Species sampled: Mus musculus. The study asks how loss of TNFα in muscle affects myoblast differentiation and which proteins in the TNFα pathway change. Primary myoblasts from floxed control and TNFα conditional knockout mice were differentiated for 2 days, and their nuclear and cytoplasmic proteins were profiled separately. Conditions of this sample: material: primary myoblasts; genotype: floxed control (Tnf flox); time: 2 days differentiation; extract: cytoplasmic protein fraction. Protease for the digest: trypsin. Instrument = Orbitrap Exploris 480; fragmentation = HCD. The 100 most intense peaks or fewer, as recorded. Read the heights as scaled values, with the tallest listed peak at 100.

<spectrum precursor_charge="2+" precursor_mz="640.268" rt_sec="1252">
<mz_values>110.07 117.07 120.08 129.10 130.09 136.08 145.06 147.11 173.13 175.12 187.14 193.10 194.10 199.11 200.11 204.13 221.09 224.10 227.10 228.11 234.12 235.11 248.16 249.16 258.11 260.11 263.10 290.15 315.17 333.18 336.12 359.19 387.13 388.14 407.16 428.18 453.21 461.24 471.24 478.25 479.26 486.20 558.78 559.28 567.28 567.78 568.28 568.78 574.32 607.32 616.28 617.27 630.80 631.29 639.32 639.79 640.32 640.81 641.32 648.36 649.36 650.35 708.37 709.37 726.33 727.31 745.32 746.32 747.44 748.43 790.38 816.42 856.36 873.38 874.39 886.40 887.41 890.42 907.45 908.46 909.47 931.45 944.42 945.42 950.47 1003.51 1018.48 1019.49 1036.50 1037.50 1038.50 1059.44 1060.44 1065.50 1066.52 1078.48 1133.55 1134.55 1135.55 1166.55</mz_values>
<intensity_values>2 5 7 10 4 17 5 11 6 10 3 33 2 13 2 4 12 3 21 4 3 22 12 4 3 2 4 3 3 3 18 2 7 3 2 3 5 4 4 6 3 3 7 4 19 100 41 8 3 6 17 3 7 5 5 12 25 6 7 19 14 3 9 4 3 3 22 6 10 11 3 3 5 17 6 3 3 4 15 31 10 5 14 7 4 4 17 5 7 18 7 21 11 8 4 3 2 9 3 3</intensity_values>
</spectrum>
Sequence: GYN[+0.9840]AQEYYDR, 99%
Mods: deamidation on N3
Molecular formula: C56H74N14O21
Calculated monoisotopic mass: 1278.5153 Da
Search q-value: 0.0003
Residues whose order the peaks leave open: G1-Y2
What each peak is:
| m/z | ion |
|---|---|
| 193.10 | a2 |
| 745.32 | y5 |
| 1059.44 | y8 |
| 336.12 | b3 |
| 136.08 | imm(Y) |
| 873.38 | y6 |
| 616.28 | y4 |
| 944.42 | y7 |
| 221.09 | b2 |
| 1060.44 | y8 isotope |
| 175.12 | y1 |
| 945.42 | y7 isotope |
| 746.32 | y5 isotope |
| 453.21 | y3 |
| 727.31 | y5-H2O |
| 428.18 | y6-H2O^2 |
| 617.27 | y4 isotope |
| 290.15 | y2 |
| 407.16 | b4 |
| 194.10 | a2 isotope |